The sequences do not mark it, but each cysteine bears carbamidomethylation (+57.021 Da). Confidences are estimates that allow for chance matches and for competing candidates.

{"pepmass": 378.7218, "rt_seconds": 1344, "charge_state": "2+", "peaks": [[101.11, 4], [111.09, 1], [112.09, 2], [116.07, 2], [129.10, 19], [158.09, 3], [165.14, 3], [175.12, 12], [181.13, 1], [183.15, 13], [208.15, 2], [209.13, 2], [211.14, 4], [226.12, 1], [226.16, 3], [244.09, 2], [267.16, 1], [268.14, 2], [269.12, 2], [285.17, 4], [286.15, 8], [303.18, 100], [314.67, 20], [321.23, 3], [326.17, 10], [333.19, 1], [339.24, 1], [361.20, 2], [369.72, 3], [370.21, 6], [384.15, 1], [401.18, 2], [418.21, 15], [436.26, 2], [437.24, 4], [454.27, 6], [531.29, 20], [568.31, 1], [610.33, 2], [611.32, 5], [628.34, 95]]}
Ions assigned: nothing assigned
Best match: unknown

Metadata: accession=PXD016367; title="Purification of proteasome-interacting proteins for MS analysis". Sample from Homo sapiens. The sample: strain: HCT116; material: cells; genotype: PSMD6-EGFP-3xFLAG knock-in (homozygous); treatment: formaldehyde cross-linking 0.2%; extract: anti-FLAG pull-down, FLAG peptide elution. Proteins were digested with trypsin. The spectra come from Q Exactive, and fragmentation was by HCD.